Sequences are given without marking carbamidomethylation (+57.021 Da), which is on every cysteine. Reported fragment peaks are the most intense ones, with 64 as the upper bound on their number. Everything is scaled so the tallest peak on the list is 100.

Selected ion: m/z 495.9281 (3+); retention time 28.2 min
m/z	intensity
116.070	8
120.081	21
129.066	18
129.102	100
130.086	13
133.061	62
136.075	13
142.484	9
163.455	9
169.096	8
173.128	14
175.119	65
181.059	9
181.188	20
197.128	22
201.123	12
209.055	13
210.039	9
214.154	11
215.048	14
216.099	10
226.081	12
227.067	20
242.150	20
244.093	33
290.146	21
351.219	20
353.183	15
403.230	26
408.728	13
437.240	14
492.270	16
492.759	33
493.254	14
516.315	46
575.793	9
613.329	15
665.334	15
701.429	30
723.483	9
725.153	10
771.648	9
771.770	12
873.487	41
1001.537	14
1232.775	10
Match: DQQLQGDGKLIDR
Confidence in the match: confident, 99%
Runners-up: n/a
Elemental formula: C61H104N20O23; Error: +2.8 ppm; Explained intensity: 49%; Bond coverage: 9 of 12; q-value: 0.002; Source protein: SERPINE1 mRNA-binding protein 1 (Serbp1, Q9CY58); Taxon: Mus musculus; Observed mass: 1484.762 Da
What each peak is: 175.119: y1; 214.154: internal-QL-CO; 216.099: a2; 226.081: b2-H2O; 227.067: b2-NH3; 242.150: internal-QL; 244.093: b2; 290.146: y2; 351.219: y6^2; 403.230: y3; 408.728: y7^2; 437.240: y8^2; 492.270: y9-H2O^2; 492.759: y9-NH3^2; 516.315: y4; 613.329: y11-NH3^2; 701.429: y6; 873.487: y8; 1001.537: y9

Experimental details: organism=Mus musculus. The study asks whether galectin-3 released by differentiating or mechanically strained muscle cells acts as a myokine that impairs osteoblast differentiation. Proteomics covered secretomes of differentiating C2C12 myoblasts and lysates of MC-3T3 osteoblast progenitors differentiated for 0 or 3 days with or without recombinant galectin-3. Cell proteins acetone-precipitated, dissolved in urea, trypsin-digested, reduced with DTT, alkylated with IAA, C18 cleanup; C18 Hypersil Gold 90 min gradient; Q Exactive DDA top7, CID with ion-trap fragment spectra; spectral counting. The protein sample was treated with trypsin for digestion. Data were collected on Q Exactive.